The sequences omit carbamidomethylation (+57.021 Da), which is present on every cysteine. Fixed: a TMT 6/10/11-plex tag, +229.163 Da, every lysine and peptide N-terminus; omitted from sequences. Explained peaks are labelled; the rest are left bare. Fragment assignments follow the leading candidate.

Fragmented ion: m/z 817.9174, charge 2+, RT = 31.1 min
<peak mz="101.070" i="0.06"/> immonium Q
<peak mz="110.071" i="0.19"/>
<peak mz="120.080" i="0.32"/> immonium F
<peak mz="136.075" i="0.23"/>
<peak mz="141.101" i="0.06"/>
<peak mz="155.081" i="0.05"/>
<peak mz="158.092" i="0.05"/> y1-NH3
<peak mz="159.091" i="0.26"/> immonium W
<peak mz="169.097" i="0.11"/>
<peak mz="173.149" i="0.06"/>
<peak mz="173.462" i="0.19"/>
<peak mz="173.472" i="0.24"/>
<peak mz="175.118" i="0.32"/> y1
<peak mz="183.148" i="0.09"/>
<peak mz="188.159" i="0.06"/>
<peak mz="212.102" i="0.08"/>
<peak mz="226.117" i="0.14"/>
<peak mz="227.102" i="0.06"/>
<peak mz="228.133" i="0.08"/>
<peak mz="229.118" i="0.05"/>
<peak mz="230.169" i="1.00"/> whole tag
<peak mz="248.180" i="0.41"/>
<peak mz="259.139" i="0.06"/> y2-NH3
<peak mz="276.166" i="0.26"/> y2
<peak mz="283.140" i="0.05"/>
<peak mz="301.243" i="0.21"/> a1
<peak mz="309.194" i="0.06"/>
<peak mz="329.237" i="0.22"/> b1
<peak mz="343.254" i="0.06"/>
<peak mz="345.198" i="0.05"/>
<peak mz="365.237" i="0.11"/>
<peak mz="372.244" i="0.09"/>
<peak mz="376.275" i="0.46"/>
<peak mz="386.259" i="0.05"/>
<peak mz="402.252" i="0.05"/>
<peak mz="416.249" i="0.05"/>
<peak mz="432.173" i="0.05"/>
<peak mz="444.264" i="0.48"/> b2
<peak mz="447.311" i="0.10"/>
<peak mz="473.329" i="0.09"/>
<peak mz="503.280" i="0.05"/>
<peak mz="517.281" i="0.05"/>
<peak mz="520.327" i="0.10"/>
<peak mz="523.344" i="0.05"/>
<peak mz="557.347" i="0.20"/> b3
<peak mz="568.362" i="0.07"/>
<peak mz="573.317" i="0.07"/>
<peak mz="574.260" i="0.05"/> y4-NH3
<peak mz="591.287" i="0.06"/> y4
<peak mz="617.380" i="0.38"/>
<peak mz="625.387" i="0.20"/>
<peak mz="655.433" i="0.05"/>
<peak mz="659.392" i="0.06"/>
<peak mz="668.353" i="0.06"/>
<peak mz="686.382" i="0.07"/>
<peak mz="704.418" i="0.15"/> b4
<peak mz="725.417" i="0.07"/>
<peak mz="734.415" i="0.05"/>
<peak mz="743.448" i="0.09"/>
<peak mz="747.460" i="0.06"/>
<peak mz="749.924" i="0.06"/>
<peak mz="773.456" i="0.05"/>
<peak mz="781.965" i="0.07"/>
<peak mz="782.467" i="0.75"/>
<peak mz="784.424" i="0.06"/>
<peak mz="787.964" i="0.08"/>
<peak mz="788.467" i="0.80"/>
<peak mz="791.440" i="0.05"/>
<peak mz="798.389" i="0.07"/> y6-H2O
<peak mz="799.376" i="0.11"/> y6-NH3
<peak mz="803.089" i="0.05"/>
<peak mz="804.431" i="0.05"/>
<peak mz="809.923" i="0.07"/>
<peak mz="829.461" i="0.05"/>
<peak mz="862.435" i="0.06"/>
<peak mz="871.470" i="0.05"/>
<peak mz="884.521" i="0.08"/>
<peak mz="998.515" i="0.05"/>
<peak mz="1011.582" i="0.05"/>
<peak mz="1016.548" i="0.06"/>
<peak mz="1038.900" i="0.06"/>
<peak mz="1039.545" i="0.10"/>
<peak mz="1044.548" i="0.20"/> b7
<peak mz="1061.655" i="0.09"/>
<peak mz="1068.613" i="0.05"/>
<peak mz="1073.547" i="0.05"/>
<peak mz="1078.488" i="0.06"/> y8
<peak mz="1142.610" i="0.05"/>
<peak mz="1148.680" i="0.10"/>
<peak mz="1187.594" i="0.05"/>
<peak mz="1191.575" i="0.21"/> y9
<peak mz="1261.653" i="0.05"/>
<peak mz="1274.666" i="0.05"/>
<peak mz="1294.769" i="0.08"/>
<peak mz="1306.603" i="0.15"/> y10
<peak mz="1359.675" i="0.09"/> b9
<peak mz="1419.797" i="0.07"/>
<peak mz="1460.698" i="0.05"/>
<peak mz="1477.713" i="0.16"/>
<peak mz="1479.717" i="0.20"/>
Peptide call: VDLFDPQWETR
Estimated confidence: high
Chemical formula: C72[13C]4H112N17[15N]O22; Precursor error: -6.2 ppm; Share of listed intensity explained: 35%; Backbone bonds with an ion: 7 of 10; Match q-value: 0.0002; Source protein: TATA-binding protein-associated factor mot1 (CTHT_0026210, G0S6C0); Organism: Chaetomium thermophilum; Neutral mass: 1633.820 Da; Order not fixed by the main ion series: D5-Q7, W8-E9

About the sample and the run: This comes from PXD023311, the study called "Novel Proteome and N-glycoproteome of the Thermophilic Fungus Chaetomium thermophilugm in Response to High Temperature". Species sampled: Thermochaetoides thermophila. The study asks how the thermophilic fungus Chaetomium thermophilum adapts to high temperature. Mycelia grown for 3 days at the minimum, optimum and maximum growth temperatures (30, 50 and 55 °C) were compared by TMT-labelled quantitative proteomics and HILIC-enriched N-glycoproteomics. The digestion used trypsin. Spectra from Q Exactive Plus, fragmentation method HCD.